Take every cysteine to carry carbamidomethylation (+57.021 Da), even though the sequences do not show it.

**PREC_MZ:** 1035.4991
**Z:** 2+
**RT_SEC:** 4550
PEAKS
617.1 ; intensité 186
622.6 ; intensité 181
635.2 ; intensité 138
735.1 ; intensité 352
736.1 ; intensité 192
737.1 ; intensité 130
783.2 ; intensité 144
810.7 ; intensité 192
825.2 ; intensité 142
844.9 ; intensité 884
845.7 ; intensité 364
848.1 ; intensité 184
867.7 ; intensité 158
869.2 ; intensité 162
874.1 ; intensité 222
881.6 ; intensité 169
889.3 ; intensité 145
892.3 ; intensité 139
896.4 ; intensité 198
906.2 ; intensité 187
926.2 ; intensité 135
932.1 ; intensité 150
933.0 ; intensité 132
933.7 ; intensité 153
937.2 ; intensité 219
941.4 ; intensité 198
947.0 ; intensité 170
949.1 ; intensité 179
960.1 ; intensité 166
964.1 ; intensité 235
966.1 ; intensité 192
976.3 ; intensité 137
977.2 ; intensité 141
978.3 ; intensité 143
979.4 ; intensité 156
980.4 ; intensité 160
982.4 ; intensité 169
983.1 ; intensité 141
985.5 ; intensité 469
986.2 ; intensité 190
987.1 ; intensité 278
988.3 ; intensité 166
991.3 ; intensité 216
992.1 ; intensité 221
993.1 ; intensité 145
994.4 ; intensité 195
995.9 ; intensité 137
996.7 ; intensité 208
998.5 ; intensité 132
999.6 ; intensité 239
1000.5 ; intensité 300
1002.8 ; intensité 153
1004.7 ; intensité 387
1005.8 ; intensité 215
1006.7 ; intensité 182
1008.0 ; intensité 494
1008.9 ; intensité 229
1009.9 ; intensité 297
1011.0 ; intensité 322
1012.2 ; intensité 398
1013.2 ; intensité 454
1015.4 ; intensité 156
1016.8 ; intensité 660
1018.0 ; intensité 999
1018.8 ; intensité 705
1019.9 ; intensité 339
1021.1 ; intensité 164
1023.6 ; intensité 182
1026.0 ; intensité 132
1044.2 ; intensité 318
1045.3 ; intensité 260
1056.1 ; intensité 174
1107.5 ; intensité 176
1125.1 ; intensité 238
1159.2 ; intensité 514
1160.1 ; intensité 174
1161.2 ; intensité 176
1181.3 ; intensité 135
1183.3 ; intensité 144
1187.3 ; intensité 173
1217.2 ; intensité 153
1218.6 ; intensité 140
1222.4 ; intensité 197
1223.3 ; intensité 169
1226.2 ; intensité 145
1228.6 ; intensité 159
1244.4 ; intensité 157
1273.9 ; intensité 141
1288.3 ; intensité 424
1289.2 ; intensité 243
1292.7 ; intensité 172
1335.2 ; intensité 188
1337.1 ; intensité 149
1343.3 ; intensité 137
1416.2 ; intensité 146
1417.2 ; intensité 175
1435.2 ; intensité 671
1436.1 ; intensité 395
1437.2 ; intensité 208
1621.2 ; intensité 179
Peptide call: TSFISVFEDPVIDETNEK (0.99)
Formula: C92H140N20O34
Monoisotopic mass: 2068.9841 Da
Precursor mass error: -0.2 ppm
Matched intensity: 20%
Cleavages seen: 8 of 17
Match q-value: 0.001
Precursor neutral mass: 2068.984 Da
Annotation: 1435.2 = y(12); 1159.2 = y(10); 1288.3 = y(11); 1436.1 = y(12) isotope; 735.1 = y(6); 1044.2 = y(9); 1045.3 = y(9) isotope; 1289.2 = y(11) isotope; 941.4 = y(16)²⁺; 1222.4 = b(11); 736.1 = y(6) isotope; 617.1 = b(6)-H2O; 848.1 = y(7); 1160.1 = y(10) isotope; 947.0 = y(8); 1223.3 = b(11) isotope; 635.2 = b(6)

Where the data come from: enzyme=trypsin. Fragment ions were generated by CID. Fragment tolerance: 0.5 m/z.